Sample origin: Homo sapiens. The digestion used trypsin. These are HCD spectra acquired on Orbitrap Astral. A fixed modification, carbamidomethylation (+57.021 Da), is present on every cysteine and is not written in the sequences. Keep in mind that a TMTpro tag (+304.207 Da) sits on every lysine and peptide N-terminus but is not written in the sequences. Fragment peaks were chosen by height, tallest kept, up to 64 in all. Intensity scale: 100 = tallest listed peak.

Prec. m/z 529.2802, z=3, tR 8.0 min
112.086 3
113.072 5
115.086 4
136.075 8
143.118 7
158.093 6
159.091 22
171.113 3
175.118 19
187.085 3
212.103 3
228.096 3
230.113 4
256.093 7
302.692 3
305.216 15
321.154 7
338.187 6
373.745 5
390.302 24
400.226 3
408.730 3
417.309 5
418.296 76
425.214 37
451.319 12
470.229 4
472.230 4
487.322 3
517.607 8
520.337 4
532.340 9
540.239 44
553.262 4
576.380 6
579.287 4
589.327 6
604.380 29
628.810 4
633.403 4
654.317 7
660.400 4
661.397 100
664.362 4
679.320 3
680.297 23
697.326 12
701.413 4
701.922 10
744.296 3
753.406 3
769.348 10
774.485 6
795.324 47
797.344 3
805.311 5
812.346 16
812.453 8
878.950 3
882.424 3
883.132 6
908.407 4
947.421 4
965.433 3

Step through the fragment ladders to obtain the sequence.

Since the precursor at m/z 529.2802 has charge 3+, its neutral mass is 1584.819 Da.

From a start of water plus a proton (19.018), the y ions read from the C-terminal end:
y1 175.118: +156.100 = R
y2 338.187: +163.069 = Y
y3 425.214: +87.027 = S
y4 540.239: +115.025 = D
y5 697.326: +157.087 = R(+0.98)
y6 812.346: +115.020 = D
Between the last y ion and the whole peptide (MH+): 773.48 = an unassigned stretch

The b series is read from the N-terminus and starts from a proton (1.007):
b1 418.296: +417.289 = L/I with the terminal +304.21
b2 604.380: +186.084 = W
b3 661.397: +57.017 = G
b4 774.485: +113.088 = L/I

The matched peptide reads LWGIDR[Deamidated]DSYR and has a calculated mass of 1584.822 Da. The ladders do not distinguish L from I.

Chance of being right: 90%
Matched peaks: 112.086 immonium R-NH3 | 136.075 immonium Y | 143.118 int. GI-CO | 158.093 y1-NH3+ | 159.091 immonium W | 171.113 int. GI | 175.118 y1+ | 305.216 whole tag | 321.154 y2-NH3+ | 338.187 y2+ | 390.302 a1+ | 418.296 b1+ | 425.214 y3+ | 540.239 y4+ | 576.380 a2+ | 604.380 b2+ | 633.403 a3+ | 661.397 b3+ | 679.320 y5-H2O+ | 680.297 y5-NH3+ | 697.326 y5+ | 774.485 b4+ | 795.324 y6-NH3+ | 812.346 y6+ | 908.407 y7-NH3+ | 965.433 y8-NH3+